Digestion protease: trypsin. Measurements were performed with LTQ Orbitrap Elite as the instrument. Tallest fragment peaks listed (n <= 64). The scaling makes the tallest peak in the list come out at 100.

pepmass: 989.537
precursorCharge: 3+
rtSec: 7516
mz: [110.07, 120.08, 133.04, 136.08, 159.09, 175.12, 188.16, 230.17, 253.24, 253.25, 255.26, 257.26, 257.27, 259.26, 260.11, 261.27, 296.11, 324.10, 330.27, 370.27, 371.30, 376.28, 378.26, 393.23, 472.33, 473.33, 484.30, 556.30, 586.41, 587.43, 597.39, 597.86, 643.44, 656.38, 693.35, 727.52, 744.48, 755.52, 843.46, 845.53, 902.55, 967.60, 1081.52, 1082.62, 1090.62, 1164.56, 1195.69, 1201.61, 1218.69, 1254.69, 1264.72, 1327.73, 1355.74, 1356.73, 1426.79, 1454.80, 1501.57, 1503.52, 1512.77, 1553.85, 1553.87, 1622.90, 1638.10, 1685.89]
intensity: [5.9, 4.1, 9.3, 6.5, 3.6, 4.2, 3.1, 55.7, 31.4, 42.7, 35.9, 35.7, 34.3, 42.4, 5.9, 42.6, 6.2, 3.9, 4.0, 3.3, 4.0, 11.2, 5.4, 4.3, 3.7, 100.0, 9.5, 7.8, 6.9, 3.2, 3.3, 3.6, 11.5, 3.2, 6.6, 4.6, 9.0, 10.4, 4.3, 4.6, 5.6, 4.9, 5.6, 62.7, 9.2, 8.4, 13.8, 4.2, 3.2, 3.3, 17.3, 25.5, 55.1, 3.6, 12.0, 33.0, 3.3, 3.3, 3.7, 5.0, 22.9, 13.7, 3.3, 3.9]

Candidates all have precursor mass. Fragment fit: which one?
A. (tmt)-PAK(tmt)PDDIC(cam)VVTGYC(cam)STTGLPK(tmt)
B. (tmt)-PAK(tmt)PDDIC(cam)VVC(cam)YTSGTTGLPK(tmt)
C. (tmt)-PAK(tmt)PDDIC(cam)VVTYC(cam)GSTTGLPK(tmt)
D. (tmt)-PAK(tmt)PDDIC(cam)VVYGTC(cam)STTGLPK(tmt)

B, i.e. (tmt)-PAK(tmt)PDDIC(cam)VVC(cam)YTSGTTGLPK(tmt). In terms of matched b and y ions, the counts are 16 for A, 18 for B, 16 for C and 16 for D.

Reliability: 0.99
Peak annotations:
133.04 → Imm-C(cam)
136.08 → Imm-Y
230.17 → cleaved tag
260.11 → internal C(cam)V
296.11 → internal C(cam)Y-CO
324.10 → internal C(cam)Y
370.27 → a2
376.28 → y1
378.26 → b3++
473.33 → y2
484.30 → b5++
586.41 → y3
643.44 → y4
727.52 → a3
744.48 → y5
755.52 → b3
845.53 → y6
902.55 → y7
967.60 → b5
1082.62 → b6
1090.62 → y9
1195.69 → b7
1327.73 → a8
1355.74 → b8
1454.80 → b9
1512.77 → y12
1553.87 → b10